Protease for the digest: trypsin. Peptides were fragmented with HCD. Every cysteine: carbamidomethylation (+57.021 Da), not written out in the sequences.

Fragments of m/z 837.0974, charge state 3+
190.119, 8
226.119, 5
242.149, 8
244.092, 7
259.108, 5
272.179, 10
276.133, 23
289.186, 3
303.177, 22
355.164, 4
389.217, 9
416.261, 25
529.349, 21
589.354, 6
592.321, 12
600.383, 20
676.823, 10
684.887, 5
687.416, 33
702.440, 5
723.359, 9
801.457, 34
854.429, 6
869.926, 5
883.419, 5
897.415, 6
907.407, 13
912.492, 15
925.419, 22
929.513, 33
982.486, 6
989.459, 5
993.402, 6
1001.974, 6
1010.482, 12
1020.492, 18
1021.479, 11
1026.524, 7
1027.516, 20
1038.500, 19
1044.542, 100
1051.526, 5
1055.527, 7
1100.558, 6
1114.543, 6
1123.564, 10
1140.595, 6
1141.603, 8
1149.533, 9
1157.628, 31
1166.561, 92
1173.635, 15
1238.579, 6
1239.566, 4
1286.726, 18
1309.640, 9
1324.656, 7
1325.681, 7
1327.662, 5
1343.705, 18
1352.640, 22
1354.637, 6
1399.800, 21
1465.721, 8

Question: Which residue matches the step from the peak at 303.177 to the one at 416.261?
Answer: The interval measures 113.084 and matches leucine or isoleucine (L/I), residue mass 113.084.

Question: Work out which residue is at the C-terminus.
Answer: Arginine (R).

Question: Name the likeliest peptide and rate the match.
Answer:
  [Carbamyl]-ILNAHMDSLQWIDQNSALLQR | 99%

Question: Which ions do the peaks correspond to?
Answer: [(242.149, "int(LQ)"), (244.092, "int(DQ)"), (303.177, "y2"), (416.261, "y3"), (529.349, "y4"), (592.321, "b5"), (600.383, "y5"), (676.823, "b11++"), (687.416, "y6"), (723.359, "b6"), (801.457, "y7"), (907.407, "b8-H2O"), (912.492, "y8-NH3"), (925.419, "b8"), (929.513, "y8"), (1020.492, "b9-H2O"), (1021.479, "b9-NH3"), (1026.524, "y9-H2O"), (1027.516, "y9-NH3"), (1038.500, "b9"), (1044.542, "y9"), (1140.595, "y10-NH3"), (1149.533, "b10-NH3"), (1157.628, "y10"), (1166.561, "b10"), (1343.705, "y11"), (1352.640, "b11"), (1465.721, "b12")]

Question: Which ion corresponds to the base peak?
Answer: The ion y9 gives the peak at m/z 1044.542; it corresponds to the last 9 residues (DQNSALLQR), charge 1+.

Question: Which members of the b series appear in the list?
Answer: b5, b6, b8, b9, b10, b11 and b12.

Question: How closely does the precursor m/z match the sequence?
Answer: The computed m/z is 837.0921; the error is therefore +6.4 ppm.

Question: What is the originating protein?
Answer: Nuclear pore glycoprotein p62 (NUP62, P37198), residues 477 to 497.